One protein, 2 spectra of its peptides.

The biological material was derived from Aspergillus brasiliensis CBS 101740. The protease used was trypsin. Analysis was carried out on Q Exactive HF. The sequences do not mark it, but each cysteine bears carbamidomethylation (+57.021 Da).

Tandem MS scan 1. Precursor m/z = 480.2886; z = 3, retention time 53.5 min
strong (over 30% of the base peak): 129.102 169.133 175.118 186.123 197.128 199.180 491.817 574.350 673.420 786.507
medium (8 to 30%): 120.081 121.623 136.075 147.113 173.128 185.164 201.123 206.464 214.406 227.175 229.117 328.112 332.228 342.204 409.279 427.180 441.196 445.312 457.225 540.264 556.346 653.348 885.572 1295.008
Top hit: LIDDPVLVEIGKK (high, 99%)
Ion assignments: 129.102 -> y1-H2O, 147.113 -> y1, 169.133 -> internal-PV-CO, 186.123 -> internal-GK, 197.128 -> internal-PV, 199.180 -> a2, 201.123 -> internal-ID-CO, 227.175 -> b2, 229.117 -> internal-ID, 328.112 -> internal-DDP, 332.228 -> y3, 342.204 -> b3, 409.279 -> internal-PVLV, 427.180 -> internal-DDPV, 441.196 -> internal-IDDP, 445.312 -> y4, 457.225 -> b4, 491.817 -> y9++, 556.346 -> y5-H2O, 574.350 -> y5, 653.348 -> b6, 673.420 -> y6, 786.507 -> y7, 885.572 -> y8

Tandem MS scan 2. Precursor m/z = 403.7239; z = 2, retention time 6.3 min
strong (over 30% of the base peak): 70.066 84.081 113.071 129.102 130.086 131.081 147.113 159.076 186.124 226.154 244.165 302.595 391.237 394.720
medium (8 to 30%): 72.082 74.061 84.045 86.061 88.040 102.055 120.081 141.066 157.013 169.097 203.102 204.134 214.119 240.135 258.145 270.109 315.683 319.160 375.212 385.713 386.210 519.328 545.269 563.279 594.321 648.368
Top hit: GTEKFPK (high, 99%)
Ion assignments: 70.066 -> immonium P, 74.061 -> immonium T, 84.045 -> immonium E-H2O, 84.081 -> immonium K-NH3, 102.055 -> immonium E, 120.081 -> immonium F, 129.102 -> y1-H2O, 130.086 -> y1-NH3, 131.081 -> a2, 141.066 -> b2-H2O, 147.113 -> y1, 159.076 -> b2, 226.154 -> y2-H2O, 240.135 -> internal-EK-H2O, 244.165 -> y2, 258.145 -> internal-EK, 270.109 -> b3-H2O, 315.683 -> y5-H2O++, 375.212 -> y6++, 391.237 -> y3, 394.720 -> precursor-H2O++, 519.328 -> y4, 545.269 -> b5-H2O, 563.279 -> b5, 648.368 -> y5

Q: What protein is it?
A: D-xylose reductase [NAD(P)H] (ASPBRDRAFT_174976, A0A1L9UR43).

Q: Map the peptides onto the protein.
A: GTEKFPK (114-120), LIDDPVLVEIGKK (222-234).

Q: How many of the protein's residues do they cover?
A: Residues covered: 20; residues in the protein: 311; coverage: 6%.